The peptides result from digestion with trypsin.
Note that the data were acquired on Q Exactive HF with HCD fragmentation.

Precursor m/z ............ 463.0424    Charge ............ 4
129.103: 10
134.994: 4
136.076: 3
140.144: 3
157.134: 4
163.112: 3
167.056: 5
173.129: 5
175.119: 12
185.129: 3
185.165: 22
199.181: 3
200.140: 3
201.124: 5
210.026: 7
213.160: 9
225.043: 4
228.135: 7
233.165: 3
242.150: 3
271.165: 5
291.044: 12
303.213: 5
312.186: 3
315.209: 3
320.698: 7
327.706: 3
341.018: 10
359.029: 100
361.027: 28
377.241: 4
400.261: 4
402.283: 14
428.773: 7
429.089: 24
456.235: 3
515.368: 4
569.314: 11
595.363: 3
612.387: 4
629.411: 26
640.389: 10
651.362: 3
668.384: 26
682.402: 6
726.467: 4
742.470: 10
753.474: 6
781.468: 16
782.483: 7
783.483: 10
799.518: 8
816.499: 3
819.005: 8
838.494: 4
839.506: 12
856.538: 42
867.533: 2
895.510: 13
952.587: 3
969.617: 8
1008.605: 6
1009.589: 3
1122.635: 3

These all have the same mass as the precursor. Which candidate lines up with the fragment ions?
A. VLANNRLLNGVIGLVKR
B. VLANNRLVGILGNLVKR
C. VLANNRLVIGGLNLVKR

Option C. Per candidate, the matched b and y ions number 11 for A, 15 for B and 17 for C.

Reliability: 0.99
Explained peaks: int(LA-CO) 157.134 | y1 175.119 | int(LA) 185.129 | a2 185.165 | int(LN-CO) 200.140 | b2 213.160 | int(LN) 228.135 | y2 303.213 | y5²⁺ 315.209 | y7²⁺ 400.261 | y3 402.283 | y8²⁺ 428.773 | int(ANNR) 456.235 | y4 515.368 | y5-NH3 612.387 | y5 629.411 | a6 640.389 | b6-NH3 651.362 | b6 668.384 | y13²⁺ 726.467 | a7 753.474 | b7 781.468 | y7-NH3 782.483 | y14²⁺ 783.483 | y7 799.518 | y15²⁺ 819.005 | y8-NH3 839.506 | y8 856.538 | y9-NH3 952.587 | y9 969.617